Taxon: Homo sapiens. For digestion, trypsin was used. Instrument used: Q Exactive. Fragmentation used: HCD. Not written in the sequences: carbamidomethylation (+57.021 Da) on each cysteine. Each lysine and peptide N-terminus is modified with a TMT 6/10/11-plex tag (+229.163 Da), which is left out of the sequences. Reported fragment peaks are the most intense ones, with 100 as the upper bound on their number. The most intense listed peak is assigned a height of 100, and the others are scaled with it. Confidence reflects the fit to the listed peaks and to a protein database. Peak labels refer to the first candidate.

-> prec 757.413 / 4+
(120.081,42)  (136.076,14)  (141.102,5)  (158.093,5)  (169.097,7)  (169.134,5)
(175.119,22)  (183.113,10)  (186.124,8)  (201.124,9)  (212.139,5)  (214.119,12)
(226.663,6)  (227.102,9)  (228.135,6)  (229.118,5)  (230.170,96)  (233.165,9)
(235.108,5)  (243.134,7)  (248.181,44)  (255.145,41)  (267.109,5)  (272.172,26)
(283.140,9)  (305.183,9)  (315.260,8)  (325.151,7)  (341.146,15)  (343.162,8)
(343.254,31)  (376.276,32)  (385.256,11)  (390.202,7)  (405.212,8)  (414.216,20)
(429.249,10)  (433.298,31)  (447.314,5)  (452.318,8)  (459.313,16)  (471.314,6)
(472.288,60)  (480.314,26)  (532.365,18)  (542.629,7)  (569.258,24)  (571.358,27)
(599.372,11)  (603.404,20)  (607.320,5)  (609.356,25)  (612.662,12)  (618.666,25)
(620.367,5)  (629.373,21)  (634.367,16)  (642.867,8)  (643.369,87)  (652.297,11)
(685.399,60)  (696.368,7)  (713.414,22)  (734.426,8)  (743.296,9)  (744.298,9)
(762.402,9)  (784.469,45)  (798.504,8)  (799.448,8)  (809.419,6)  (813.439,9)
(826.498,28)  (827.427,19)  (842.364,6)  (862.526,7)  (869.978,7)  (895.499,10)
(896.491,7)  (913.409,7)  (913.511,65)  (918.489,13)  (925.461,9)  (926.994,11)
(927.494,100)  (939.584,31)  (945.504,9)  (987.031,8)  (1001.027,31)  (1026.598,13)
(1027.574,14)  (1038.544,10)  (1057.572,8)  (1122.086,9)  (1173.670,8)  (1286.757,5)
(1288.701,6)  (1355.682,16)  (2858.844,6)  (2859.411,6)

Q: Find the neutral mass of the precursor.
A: Subtract 1.00728 from the m/z and multiply the result by 4: 3025.623 Da.

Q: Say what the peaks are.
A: y1 +R at 175.119; y2 +P at 272.172; y3 +L at 385.256; y4 +S at 472.288; y5 +V at 571.358; y6 +N at 685.399; y7 +V at 784.469; y8 +E at 913.511; y9 +I at 1026.598; y10 +F at 1173.670; y11 +D at 1288.701; b1 +L at 343.254; b2 +H at 480.314; b3 +E at 609.356; b3++ at 305.183; b4 +W[Dioxidation] at 827.427; b4++ at 414.216; b6++ +TK at 643.369; b6+++ at 429.249; b9++ +PEN at 813.439; b9+++ at 542.629; b10++ +L at 869.978; b11++ +D at 927.494; b11+++ at 618.666; b12++ +F at 1001.027; b13++ +I at 1057.572; b14++ +E at 1122.086; y1-NH3 at 158.093; y2-NH3 at 255.145; y4-NH3++ at 228.135; y8-H2O at 895.499; y8-NH3 at 896.491; b4-H2O at 809.419; b4-H2O++ at 405.212; b6-H2O++ at 634.367; b11-H2O++ at 918.489; a1 at 315.260; a2 at 452.318; internal SL-H2O at 183.113; internal VN-CO at 186.124; internal SL at 201.124; internal VN at 214.119; internal PE at 227.102; internal LD at 229.118; internal IE at 243.134; internal HE at 267.109; internal PEN at 341.146; internal NLD at 343.162; internal FIE at 390.202; internal TK at 459.313; internal PENLD at 569.258; imm. F at 120.081; cleaved tag at 230.170

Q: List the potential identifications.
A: LHEW[Dioxidation]TKPENLDFIEVNVSLPR
Posterior probability: 90%

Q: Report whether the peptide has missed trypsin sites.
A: No missed cleavages.

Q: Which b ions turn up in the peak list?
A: b1, b2, b3, b4, b6, b9, b10, b11, b12, b13 and b14.

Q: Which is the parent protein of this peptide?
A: Leukocyte elastase inhibitor (SERPINB1, P30740), residues 255 to 275.

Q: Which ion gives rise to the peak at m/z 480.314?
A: The ion b2 gives the peak at m/z 480.314; it corresponds to the first 2 residues (LH), charge 1+.